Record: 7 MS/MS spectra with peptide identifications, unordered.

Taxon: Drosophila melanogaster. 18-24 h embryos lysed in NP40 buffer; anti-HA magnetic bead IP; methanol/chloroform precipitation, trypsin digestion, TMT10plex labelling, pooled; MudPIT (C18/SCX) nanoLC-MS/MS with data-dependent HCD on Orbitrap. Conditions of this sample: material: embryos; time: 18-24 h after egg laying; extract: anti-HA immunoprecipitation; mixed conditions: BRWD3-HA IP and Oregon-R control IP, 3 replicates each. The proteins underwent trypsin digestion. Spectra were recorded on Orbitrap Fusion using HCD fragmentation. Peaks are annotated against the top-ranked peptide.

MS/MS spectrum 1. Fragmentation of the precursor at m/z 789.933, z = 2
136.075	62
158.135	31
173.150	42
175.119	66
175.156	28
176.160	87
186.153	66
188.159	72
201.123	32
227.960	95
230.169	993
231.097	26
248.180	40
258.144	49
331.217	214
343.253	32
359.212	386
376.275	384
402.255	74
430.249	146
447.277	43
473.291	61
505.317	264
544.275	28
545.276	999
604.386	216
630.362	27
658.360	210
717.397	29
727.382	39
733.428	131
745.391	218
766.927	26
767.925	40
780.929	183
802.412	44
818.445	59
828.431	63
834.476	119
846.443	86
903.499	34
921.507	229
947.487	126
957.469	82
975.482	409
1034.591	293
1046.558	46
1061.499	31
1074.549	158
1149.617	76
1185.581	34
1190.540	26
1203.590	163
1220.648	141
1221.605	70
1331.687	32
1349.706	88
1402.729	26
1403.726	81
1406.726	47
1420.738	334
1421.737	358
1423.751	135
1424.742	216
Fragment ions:
201.123,internal-LS
230.169,tag ion
231.097,internal-TE
331.217,a1
359.212,b1
376.275,y1
402.255,a2
430.249,b2
505.317,y2
545.276,b3
604.386,y3
630.362,a4
658.360,b4
717.397,a5
727.382,b5-H2O
733.428,y4
745.391,b5
780.929,p-H2O 2+
818.445,a6
828.431,b6-H2O
834.476,y5
846.443,b6
903.499,y6-H2O
921.507,y6
947.487,a7
957.469,b7-H2O
975.482,b7
1034.591,y7
1046.558,a8
1074.549,b8
1149.617,y8
1185.581,b9-H2O
1203.590,b9
1220.648,y9
Peptide candidates:
1. [+229.1629]-EADLSTEVEK[+229.1629] - 99%
Order not shown by the fragments: none

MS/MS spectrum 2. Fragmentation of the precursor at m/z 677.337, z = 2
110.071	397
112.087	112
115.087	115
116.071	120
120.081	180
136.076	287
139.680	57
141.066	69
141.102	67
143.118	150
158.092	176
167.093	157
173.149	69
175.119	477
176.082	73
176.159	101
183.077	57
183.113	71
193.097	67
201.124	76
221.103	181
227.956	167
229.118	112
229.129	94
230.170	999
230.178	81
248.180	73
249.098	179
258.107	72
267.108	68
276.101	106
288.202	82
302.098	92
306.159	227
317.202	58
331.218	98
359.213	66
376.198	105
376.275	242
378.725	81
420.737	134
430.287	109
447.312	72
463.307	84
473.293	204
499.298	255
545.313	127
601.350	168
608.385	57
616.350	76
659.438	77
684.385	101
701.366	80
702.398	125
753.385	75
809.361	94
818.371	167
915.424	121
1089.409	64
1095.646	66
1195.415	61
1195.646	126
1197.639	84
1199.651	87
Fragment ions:
112.087,Imm-R-NH3
136.076,Imm-Y
158.092,y1-NH3
175.119,y1
230.170,tag ion
306.159,y2
317.202,b1
430.287,b2
545.313,b3
616.350,b4
809.361,y7
Peptide candidates:
1. [+229.1629]-SIDAPYGDMR - 99%
Order not shown by the fragments: P5-D8

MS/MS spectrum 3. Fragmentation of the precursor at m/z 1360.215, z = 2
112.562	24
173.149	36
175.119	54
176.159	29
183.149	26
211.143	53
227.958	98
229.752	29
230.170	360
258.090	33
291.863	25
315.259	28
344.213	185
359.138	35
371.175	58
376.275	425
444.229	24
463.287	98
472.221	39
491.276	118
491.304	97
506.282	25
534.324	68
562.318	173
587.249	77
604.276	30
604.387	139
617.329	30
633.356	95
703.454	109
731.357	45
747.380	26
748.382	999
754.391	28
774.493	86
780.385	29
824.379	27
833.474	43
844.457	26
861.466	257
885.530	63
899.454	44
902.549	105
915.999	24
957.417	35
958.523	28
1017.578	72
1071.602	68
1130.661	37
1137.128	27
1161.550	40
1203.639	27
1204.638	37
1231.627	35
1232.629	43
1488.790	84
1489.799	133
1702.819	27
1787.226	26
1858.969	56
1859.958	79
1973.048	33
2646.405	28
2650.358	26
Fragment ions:
183.149,internal-LP-CO
211.143,internal-LP
230.170,tag ion
258.090,internal-C[+57.0215]P
344.213,b1
359.138,internal-PC[+57.0215]T
371.175,internal-PLC[+57.0215]
376.275,y1
463.287,a2
472.221,internal-PC[+57.0215]TL
491.276,b2
491.304,y2
534.324,a3
562.318,b3
587.249,internal-PC[+57.0215]TLD
604.387,y3
633.356,b4
703.454,y4
731.357,b5-NH3
748.382,b5
774.493,y5
833.474,a6
861.466,b6
885.530,y6-NH3
902.549,y6
958.523,b7
1017.578,y7
1071.602,b8
1130.661,y8
1203.639,a9
1204.638,a9 M+1
1231.627,b9
1232.629,b9 M+1
1488.790,y11
1489.799,y11 M+1
1858.969,y14
1859.958,y14 M+1
Peptide candidates:
1. [+229.1629]-NFAADLPLC[+57.0215]PC[+57.0215]TLDQAVLDK[+229.1629] - 99%
Order not shown by the fragments: P10-T12

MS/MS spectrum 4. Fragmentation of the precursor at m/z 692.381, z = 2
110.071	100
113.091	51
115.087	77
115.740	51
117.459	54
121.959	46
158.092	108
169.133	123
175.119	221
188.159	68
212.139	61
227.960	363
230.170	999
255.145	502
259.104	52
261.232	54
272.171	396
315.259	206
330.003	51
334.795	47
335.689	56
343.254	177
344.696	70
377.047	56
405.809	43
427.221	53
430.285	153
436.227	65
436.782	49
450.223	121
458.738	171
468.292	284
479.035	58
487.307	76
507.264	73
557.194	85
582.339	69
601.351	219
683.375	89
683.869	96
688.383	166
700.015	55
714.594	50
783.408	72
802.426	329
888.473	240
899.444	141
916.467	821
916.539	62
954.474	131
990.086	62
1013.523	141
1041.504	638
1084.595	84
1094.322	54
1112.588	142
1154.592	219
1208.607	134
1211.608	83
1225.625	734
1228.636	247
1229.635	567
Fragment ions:
158.092,y1-NH3
175.119,y1
230.170,tag ion
255.145,y2-NH3
259.104,internal-SGN
272.171,y2
315.259,a1
343.254,b1
430.285,b2
468.292,y4
487.307,b3
582.339,y5
601.351,b4
683.375,p-H2O 2+
683.869,p-NH3 2+
688.383,b5
783.408,y7
802.426,b6
888.473,a7
899.444,b7-NH3
916.467,b7
954.474,y9
1013.523,b8
1041.504,y10
1084.595,a9
1112.588,b9
Peptide candidates:
1. [+229.1629]-LSGNSNNPVPR - 99%
Order not shown by the fragments: none

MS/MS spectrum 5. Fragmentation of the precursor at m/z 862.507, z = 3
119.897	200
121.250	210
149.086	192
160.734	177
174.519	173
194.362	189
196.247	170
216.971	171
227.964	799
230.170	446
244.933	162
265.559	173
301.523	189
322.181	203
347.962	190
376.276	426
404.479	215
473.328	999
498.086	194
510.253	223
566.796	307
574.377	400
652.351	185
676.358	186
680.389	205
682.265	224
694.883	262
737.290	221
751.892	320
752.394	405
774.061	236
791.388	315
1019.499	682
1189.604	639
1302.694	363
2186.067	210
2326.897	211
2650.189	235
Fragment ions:
230.170,tag ion
376.276,y1
473.328,y2
574.377,y3
676.358,b5
791.388,b6
1019.499,b8
1189.604,b10
1302.694,b11
Peptide candidates:
1. [+229.1629]-GNGFADLDIGLLIELGAITPK[+229.1629] - 90%
Order not shown by the fragments: G1-A5, L7-D8, I9-G10, L12-I18

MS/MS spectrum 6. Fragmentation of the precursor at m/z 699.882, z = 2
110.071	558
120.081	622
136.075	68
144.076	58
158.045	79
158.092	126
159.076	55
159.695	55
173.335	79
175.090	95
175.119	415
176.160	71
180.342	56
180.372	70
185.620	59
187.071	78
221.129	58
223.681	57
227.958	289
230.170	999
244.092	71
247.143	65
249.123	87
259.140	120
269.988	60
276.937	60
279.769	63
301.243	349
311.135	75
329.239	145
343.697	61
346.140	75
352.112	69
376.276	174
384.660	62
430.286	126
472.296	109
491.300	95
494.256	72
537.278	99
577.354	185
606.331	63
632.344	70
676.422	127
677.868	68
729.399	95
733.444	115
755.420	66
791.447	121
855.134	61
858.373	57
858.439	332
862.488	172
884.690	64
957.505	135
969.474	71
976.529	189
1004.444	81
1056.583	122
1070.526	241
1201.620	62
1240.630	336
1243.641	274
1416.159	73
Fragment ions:
120.081,Imm-F
158.092,y1-NH3
175.119,y1
230.170,tag ion
259.140,y2-NH3
301.243,a1
329.239,b1
430.286,b2
537.278,y4
577.354,b3
676.422,b4
733.444,b5
862.488,b6
969.474,y8
976.529,b7
1070.526,y9
Peptide candidates:
1. [+229.1629]-VTFVGENFTR - 99%
Order not shown by the fragments: F8-T9

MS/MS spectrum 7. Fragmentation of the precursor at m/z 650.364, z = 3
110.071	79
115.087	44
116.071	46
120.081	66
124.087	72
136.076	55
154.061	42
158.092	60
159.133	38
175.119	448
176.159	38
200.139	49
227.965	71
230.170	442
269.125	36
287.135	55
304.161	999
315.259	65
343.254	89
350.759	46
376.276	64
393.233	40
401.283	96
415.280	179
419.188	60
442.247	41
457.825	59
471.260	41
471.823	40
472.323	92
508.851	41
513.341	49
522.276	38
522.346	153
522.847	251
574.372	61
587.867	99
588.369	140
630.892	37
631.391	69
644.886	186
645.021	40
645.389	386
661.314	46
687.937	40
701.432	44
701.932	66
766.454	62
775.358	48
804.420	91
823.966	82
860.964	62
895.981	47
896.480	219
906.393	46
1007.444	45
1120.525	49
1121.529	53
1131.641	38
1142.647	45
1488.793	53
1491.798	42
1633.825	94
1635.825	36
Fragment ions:
158.092,y1-NH3
175.119,y1
230.170,tag ion
287.135,y2-NH3
304.161,y2
315.259,a1
343.254,b1
350.759,b2 2+
415.280,b3 2+
419.188,y3
471.823,b4 2+
513.341,b5-H2O 2+
522.346,b5 2+
587.867,b6 2+
588.369,b6 2+ M+1
644.886,b7 2+
661.314,y5
701.432,b8 2+
701.932,b8 2+ M+1
775.358,y6
906.393,y7
1007.444,y8
1120.525,y9
1121.529,y9 M+1
Peptide candidates:
1. [+229.1629]-IK[+229.1629]ELTMNIEDER - 99%
Order not shown by the fragments: none